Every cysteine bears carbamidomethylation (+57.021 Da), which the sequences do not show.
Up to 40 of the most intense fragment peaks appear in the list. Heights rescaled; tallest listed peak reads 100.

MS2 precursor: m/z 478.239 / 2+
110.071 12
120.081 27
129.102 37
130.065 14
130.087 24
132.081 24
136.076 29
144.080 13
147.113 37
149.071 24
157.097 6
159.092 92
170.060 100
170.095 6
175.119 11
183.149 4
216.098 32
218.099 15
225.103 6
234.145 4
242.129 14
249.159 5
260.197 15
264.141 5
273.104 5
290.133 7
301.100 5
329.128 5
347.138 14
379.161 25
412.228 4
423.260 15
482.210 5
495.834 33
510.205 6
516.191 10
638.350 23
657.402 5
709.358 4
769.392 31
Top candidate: WMSQYIK [99%]
PTMs: none
Bonds covered: 5 of 6
Neutral mass: 954.463 Da
Stretches of unproven order: S3-Q4
Marked peaks: 129.102: y1-H2O; 130.087: y1-NH3; 136.076: imm(Y); 147.113: y1; 159.092: imm(W); 260.197: y2; 290.133: a2; 329.128: int. MSQ-H2O; 347.138: int. MSQ; 379.161: int. SQY; 423.260: y3; 510.205: int. MSQY; 516.191: b4-NH3; 638.350: y5; 769.392: y6

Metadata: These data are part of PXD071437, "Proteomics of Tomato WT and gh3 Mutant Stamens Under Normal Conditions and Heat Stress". The material is from Solanum lycopersicum. Conditions of this sample: strain: Micro-Tom; material: stamens from 10 mm floral buds. Digestion of the proteins employed trypsin. The instrument used was Q Exactive.